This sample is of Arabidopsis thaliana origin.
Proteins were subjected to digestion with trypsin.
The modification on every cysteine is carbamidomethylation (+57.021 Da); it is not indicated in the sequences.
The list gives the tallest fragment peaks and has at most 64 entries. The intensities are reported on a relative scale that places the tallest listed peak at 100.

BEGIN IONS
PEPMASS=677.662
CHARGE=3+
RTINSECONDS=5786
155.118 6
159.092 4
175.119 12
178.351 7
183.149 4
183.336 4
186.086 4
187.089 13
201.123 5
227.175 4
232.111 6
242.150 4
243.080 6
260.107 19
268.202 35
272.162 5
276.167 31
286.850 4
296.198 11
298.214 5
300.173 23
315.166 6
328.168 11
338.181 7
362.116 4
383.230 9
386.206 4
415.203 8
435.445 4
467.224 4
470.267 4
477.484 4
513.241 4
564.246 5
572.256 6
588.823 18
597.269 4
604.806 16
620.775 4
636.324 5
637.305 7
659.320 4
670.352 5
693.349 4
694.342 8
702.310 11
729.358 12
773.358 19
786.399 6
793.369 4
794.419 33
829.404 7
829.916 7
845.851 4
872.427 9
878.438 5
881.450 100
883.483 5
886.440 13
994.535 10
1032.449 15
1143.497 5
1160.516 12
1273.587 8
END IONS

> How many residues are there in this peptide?
A total of 18 residues.

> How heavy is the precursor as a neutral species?
Taking the proton mass 1.00728 off the m/z and then multiplying by 3 gives 2029.964 Da.

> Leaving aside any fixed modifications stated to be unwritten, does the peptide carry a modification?
No reportable modification.

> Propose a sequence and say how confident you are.
VCNSLALLQCVASHSDTR (0.99)

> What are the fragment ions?
175.119: y1+, 232.111: a2+, 260.107: b2+, 272.162: internal SLA, 276.167: y2+, 298.214: internal LAL, 315.166: internal NSL, 362.116: internal CNS, 386.206: internal NSLA, 572.256: y10-NH3++, 597.269: y5-H2O+, 637.305: y11++, 702.310: y6+, 729.358: y13++, 773.358: y7+, 829.404: y15++, 872.427: y8+, 886.440: y16++, 1032.449: y9+, 1143.497: y10-NH3+, 1160.516: y10+, 1273.587: y11+

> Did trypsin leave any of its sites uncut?
It has none.

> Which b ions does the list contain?
b2.

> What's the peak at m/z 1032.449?
The ion y9+ gives the peak at m/z 1032.449; it corresponds to the last 9 residues (CVASHSDTR), charge 1+.

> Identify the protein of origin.
Cell differentiation protein RCD1 homolog (At3g20800, A0A384KHS9), residues 106 to 123 (not unique: other genes encoding it, 3).